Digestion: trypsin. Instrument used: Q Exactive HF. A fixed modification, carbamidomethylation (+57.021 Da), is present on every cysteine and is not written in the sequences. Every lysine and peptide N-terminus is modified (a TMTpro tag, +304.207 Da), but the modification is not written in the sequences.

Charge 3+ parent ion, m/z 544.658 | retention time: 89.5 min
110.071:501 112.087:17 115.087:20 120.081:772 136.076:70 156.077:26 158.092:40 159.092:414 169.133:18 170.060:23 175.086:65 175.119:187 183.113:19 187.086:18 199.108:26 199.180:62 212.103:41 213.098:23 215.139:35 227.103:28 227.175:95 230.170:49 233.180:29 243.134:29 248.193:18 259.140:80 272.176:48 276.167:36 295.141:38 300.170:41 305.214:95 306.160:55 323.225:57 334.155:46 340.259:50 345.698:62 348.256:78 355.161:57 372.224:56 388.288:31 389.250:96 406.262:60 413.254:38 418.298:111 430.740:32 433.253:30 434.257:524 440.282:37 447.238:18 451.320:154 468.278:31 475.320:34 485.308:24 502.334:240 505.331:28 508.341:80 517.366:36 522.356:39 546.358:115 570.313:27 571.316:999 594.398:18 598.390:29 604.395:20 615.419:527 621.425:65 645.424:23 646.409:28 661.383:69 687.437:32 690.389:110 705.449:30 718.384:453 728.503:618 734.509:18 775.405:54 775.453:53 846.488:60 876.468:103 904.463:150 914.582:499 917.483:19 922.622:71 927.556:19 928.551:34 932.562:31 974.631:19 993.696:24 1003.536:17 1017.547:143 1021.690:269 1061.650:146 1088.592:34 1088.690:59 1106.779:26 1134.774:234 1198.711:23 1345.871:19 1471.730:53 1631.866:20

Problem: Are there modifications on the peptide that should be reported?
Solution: The answer is no.

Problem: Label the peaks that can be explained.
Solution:
| m/z | ion |
|---|---|
| 175.119 | y1 |
| 276.167 | y2 |
| 389.250 | y3 |
| 502.334 | y4 |
| 615.419 | y5 |
| 728.503 | y6 |
| 914.582 | y7 |
| 1061.650 | y8 |
| 1198.711 | y9 |
| 434.257 | b1 |
| 571.316 | b2 |
| 718.384 | b3 |
| 904.463 | b4 |
| 1017.547 | b5 |
| 158.092 | y1-NH3 |
| 259.140 | y2-NH3 |
| 372.224 | y3-NH3 |
| 485.308 | y4-NH3 |
| 598.390 | y5-NH3 |
| 406.262 | a1 |
| 690.389 | a3 |
| 876.468 | a4 |
| 199.180 | LL-CO internal |
| 215.139 | LT internal |
| 227.175 | LL internal |
| 272.176 | WL-CO internal |
| 300.170 | WL internal |
| 306.160 | FW-CO internal |
| 334.155 | FW internal |
| 340.259 | LLL internal |
| 413.254 | WLL internal |
| 447.238 | FWL internal |
| 110.071 | Imm-H |
| 112.087 | Imm-R-NH3 |
| 120.081 | Imm-F |
| 159.092 | Imm-W |
| 305.214 | cleaved tag |

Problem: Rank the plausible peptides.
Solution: EHFWLLLLTR
Chance of being right: 0.99
Lower-ranked matches: none found

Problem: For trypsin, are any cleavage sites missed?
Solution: No, none.

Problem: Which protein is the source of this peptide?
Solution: Protein spinster homolog 1 (Spns1, Q2YDU8), residues 148 to 157 (other genes whose proteins hold it: 1).

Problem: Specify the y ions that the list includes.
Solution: y1, y2, y3, y4, y5, y6, y7, y8 and y9.